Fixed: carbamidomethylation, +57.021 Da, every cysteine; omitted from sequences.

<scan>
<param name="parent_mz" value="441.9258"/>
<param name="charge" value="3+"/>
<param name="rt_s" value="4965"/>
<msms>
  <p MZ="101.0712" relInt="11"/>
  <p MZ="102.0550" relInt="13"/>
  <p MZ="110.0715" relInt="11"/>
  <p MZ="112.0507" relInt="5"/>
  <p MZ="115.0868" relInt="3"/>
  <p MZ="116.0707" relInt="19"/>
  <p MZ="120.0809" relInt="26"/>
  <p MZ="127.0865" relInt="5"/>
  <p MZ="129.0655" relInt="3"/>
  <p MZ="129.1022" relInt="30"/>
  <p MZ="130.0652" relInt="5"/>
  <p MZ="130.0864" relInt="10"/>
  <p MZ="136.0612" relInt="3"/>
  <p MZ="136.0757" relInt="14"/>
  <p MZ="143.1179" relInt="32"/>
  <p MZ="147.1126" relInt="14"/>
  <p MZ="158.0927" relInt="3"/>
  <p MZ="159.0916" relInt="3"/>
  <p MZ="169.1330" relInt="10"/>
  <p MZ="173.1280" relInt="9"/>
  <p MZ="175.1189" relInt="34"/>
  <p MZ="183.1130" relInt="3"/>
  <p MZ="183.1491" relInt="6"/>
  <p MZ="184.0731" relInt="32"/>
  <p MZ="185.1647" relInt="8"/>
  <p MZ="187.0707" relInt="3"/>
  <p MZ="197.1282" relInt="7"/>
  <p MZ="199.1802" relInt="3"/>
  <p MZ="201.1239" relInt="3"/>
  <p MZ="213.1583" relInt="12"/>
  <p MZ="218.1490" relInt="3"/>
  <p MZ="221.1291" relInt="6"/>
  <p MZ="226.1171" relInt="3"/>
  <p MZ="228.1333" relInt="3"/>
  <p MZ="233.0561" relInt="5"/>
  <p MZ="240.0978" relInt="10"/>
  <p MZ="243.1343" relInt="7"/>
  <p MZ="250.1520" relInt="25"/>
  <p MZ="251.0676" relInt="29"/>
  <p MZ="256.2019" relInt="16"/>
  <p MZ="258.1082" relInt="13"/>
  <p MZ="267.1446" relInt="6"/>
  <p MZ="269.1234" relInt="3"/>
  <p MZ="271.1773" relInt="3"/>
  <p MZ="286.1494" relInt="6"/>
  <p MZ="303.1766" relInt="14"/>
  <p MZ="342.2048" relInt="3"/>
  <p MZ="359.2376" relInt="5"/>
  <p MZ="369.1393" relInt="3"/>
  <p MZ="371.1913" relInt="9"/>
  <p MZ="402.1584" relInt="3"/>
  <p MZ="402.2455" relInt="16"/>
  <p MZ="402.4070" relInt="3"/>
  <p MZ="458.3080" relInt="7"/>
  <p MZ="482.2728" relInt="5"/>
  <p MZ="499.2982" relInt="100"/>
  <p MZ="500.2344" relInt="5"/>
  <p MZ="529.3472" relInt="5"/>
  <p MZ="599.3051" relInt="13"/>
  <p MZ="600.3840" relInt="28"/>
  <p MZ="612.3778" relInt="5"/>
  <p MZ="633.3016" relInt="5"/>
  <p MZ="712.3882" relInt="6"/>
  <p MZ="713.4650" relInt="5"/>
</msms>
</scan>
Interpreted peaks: 175.1189 [y1+]; 303.1766 [y2+]; 402.2455 [y3+]; 499.2982 [y4+]; 250.1520 [y4++]; 612.3778 [y5+]; 213.1583 [b2+]; 342.2048 [b3+]; 599.3051 [b5+]; 712.3882 [b6+]; 158.0927 [y1-NH3+]; 286.1494 [y2-NH3+]; 482.2728 [y4-NH3+]; 185.1647 [a2+]; 371.1913 [int. LEQ]; 500.2344 [int. LEQE]; 101.0712 [imm Q]; 102.0550 [imm E]
Top candidate: VLEQELIPVQR, secure
Monoisotopic mass: 1322.7558 Da
Share of listed intensity explained: 40%
Cleavages seen: 8 of 10
Observed mass: 1322.756 Da
Order not shown by the fragments: V1-L2, Q4-E5

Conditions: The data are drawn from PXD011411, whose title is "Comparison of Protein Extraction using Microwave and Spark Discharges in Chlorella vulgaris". The biological source of the sample is Chlorella vulgaris. Sample conditions: material: whole cells; treatment: spark discharge; extract: pellet; time: directly processed. The protease used was trypsin. Fragmentation was carried out by HCD, with Q Exactive as the instrument.